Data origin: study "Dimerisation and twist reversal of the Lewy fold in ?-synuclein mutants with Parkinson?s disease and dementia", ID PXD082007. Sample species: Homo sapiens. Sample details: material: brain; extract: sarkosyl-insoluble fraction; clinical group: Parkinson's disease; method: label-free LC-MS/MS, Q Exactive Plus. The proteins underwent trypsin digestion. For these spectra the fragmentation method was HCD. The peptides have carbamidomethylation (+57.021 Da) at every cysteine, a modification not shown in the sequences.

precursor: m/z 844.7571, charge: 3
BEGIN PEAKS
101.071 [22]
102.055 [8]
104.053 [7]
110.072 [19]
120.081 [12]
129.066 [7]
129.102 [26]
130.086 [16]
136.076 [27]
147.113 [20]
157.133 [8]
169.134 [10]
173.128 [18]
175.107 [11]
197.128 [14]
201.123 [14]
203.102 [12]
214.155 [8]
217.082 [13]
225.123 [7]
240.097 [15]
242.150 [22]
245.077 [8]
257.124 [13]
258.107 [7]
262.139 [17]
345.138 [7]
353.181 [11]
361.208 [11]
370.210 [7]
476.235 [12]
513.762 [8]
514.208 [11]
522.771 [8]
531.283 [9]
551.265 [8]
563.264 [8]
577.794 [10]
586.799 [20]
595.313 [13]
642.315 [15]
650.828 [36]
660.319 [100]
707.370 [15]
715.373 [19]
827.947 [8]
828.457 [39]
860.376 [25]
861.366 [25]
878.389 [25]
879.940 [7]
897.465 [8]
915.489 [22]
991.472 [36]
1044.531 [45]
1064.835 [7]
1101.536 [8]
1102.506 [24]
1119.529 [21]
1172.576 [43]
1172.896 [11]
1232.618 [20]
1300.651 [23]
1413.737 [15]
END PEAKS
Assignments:
101.071 → immonium Q
102.055 → immonium E
129.066 → int(GA)
129.102 → y1-18
130.086 → y1-17
147.113 → y1
173.128 → int(LS-28)
175.107 → a2
201.123 → int(LS)
203.102 → b2
214.155 → int(QL-28)
217.082 → int(SE)
240.097 → int(EQ-18)
242.150 → int(QL)
257.124 → int(QQ)
258.107 → int(EQ)
262.139 → y2
345.138 → int(SEQ)
361.208 → y3
370.210 → int(QQL)
476.235 → y4
513.762 → b10-18^2+
522.771 → b10^2+
551.265 → y9-18^2+
563.264 → y5
577.794 → b11-18^2+
586.799 → b11^2+
642.315 → y6-18
650.828 → b12^2+
660.319 → y6
707.370 → b13^2+
715.373 → b7
827.947 → b15^2+
828.457 → b8
860.376 → y7-18
861.366 → y7-17
878.389 → y7
915.489 → b9
991.472 → y8
1044.531 → b10
1102.506 → y9-17
1119.529 → y9
1232.618 → y10
1300.651 → b12
1413.737 → b13
What it could be:
1) TTGARVELSEQQLQLW[+31.9898]PSDVDK (confidence 90%)
Error: -0.4 ppm; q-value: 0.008; Protein: 2',3'-cyclic-nucleotide 3'-phosphodiesterase (CNP, P09543); Residues whose order the peaks leave open: G3-E7